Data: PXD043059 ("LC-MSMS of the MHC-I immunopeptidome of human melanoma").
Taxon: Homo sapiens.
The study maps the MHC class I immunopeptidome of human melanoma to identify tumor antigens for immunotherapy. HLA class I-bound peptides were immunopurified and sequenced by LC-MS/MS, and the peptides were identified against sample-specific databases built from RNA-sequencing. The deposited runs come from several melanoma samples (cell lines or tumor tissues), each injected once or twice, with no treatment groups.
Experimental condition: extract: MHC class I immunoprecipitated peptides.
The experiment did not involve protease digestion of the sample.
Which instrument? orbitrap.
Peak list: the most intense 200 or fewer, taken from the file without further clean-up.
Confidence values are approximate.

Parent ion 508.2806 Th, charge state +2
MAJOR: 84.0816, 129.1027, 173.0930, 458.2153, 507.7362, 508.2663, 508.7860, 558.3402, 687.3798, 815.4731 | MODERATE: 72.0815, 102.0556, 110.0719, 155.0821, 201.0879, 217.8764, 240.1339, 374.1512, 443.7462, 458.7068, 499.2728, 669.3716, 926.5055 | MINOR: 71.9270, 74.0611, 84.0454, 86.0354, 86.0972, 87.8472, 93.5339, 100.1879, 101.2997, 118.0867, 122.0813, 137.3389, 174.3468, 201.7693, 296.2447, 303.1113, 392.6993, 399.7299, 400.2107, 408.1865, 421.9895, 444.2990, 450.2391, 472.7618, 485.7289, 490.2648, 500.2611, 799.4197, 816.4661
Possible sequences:
- AEKENARVV (99%)
Mods: none
Elemental formula: C42H74N14O15
Monoisotopic mass: 1014.5458 Da
Precursor error: +0.8 ppm
Intensity explained: 49%
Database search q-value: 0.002
Protein: Glucose 1,6-bisphosphate synthase (PGM2L1, Q6PCE3)
Location: 320-328
Organism: Homo sapiens
Precursor neutral mass: 1014.547 Da
Residues the ladder does not order: A6-R7
Ion assignments: 72.08 imm(V); 84.05 imm(E-18); 84.08 imm(K-17); 102.06 imm(E); 118.09 y1; 173.09 a2; 201.09 b2; 399.73 y7-17^2+; 400.21 b7^2+; 444.30 y4; 472.76 y8^2+; 499.27 parent-18^2+; 558.34 y5; 669.37 y6-18; 687.38 y6; 799.42 b7; 815.47 y7; 926.51 y8-18